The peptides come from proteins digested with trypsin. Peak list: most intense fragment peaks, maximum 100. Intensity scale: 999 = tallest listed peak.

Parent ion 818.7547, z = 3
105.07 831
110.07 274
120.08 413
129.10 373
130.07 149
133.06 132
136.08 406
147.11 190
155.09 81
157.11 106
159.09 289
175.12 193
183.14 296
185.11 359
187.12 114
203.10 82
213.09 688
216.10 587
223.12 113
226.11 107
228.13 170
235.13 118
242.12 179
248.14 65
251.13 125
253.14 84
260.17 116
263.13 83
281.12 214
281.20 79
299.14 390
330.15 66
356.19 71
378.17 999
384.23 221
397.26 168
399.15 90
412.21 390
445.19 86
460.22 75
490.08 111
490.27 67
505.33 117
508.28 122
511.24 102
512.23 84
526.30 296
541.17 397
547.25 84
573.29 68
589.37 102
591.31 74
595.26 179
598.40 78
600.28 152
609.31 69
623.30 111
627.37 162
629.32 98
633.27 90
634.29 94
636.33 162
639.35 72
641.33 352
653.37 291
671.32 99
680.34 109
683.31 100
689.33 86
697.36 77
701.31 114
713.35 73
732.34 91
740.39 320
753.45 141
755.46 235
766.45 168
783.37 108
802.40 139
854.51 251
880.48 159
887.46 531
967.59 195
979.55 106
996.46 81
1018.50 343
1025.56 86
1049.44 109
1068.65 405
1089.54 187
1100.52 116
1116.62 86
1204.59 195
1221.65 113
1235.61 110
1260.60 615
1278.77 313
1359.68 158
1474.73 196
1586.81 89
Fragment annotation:
110.07  imm H
120.08  imm F
216.10  b2
356.19  int QLN
384.23  int LNVG
397.26  y3
508.28  y4-H2O
526.30  y4
609.31  b6-H2O
641.33  y5
653.37  int PSNLLQ
680.34  y12++
740.39  b7
887.46  y7
1018.50  y8
1089.54  y9
1260.60  y11
1359.68  y12
1586.81  y14
Putative IDs:
#1 SQPSNLLQLNVGNAMFVDEHLK 99%
PTMs: none
Calculated monoisotopic mass: 2453.2373 Da
Bonds covered: 11 of 21
Observed mass: 2453.242 Da
Termini: one end was not made by the enzyme
Residues the ladder does not order: S1-Q2, P3-L7, L9-N10, G12-N13, F16-V17, H20-K22